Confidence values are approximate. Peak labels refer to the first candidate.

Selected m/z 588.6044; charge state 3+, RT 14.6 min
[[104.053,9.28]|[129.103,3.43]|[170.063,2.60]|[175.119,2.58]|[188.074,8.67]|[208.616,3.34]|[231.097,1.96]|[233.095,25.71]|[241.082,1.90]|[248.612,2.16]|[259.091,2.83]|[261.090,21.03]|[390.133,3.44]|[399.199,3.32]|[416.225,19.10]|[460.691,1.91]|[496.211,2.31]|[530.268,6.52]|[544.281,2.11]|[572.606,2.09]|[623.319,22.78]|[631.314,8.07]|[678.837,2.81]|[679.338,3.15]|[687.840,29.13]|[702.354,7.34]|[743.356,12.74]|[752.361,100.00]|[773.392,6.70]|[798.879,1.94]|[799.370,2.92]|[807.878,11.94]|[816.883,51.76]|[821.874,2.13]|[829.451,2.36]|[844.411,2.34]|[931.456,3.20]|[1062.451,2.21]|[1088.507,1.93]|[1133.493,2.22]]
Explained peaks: 752.361 y15++, 816.883 y16++, 687.840 y14++, 233.095 a2, 623.319 y13++, 261.090 b2, 416.225 y4, 743.356 y15-H2O++, 807.878 y16-H2O++, 104.053 imm. M, 631.314 y6, 702.354 y7, 773.392 y8, 530.268 y5, 390.133 b3, 208.616 y4++, 399.199 y4-NH3, 931.456 y10, 679.338 y14-H2O++ isotope, 259.091 internal-EE, 678.837 y14-H2O++, 175.119 y1, 496.211 b9++, 1133.493 b11, 1062.451 b10, 544.281 y11++, 231.097 internal-EE-CO, 460.691 b8++, 241.082 internal-EE-H2O
Candidate peptides:
1) MEEEASRSAAATNPGSR, probability 0.99
Error: +0.5 ppm
Explained intensity: 92%
Stretches of unproven order: A5-S6, P14-S16

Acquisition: Ions fragmented via HCD. Sample: chemically synthesised peptides.